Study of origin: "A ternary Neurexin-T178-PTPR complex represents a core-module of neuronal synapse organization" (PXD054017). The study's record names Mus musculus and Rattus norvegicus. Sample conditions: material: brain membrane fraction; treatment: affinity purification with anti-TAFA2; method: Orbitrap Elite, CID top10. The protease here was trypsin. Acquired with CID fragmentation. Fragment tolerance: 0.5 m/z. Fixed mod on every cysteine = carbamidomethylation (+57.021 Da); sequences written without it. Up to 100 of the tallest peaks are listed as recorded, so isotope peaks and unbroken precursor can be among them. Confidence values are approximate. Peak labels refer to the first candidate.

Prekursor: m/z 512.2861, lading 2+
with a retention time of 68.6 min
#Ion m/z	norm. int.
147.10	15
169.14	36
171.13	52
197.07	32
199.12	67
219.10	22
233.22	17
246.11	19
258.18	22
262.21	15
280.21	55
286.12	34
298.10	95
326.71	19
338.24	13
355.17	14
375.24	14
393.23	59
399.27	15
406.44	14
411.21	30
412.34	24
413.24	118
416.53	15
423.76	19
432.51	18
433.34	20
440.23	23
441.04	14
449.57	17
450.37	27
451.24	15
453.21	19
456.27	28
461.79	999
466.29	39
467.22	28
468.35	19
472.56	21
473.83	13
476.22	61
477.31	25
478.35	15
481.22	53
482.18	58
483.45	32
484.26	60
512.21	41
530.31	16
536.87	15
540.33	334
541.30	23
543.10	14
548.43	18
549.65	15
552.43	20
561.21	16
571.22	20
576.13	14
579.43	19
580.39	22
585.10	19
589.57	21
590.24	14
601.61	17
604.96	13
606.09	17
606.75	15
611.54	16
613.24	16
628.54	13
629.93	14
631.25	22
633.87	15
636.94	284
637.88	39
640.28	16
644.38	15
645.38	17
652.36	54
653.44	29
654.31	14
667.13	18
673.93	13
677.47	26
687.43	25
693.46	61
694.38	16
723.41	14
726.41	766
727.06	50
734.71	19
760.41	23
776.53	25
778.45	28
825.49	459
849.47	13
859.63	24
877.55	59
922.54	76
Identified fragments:
393.23	y3
540.33	y4
726.41	y5
825.49	y6
413.24	y6(2+)
922.54	y7
461.79	y7(2+)
199.12	b2
298.10	b3
484.26	b4
631.25	b5
778.45	b6
877.55	b7
280.21	b3-18
466.29	b4-18
760.41	b6-18
171.13	a2
456.27	a4
541.30	y4 M+1
Candidates, best first:
* TPVWFFVK	0.99
Modified residues: none | Formula: C54H74N10O10 | Matched intensity: 62% | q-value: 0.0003